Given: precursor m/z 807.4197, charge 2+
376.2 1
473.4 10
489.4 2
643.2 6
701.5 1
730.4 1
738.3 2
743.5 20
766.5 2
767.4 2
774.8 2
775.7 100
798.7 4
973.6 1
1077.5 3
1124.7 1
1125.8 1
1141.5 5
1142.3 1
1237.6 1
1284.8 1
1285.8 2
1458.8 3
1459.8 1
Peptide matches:
1. (tmt)-LNC(mmts)M(ox)AM(ox)GIPK(tmt) (prob. 90%)
Modified residues: a TMT 6/10/11-plex tag on the N-terminus, methylthio (MMTS) blocking on C3, oxidation on M4, oxidation on M6 and a TMT 6/10/11-plex tag on K10 | Chemical formula: C62[13C]8H122N14[15N]2O18S4 | Calculated mass: 1612.8215 Da | Intensity explained: 14% | Measured neutral mass: 1612.825 Da | Order not shown by the fragments: L1-M6, G7-I8
Fragment assignments: 376.2 is y1; 473.4 is y2; 643.2 is y4; 1141.5 is b8; 1142.3 is b8 iso1

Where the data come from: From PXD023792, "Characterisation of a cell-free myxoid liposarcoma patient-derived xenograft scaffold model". The origin of the sample is Homo sapiens. The study builds a cell-free 3D model of myxoid liposarcoma by decellularising patient-derived xenograft tumours grown in nude mice. Mass spectrometry characterised the protein composition of the scaffolds (four replicates), which were then repopulated with sarcoma cells with or without FUS::DDIT3 expression and studied by RNA sequencing. Sample details: material: decellularised tumour scaffold; clinical group: myxoid liposarcoma. Peptides were produced with trypsin as the protease. Instrument: Orbitrap Fusion; fragmentation: CID. Low-resolution MS/MS; allow 0.5 m/z on fragment masses.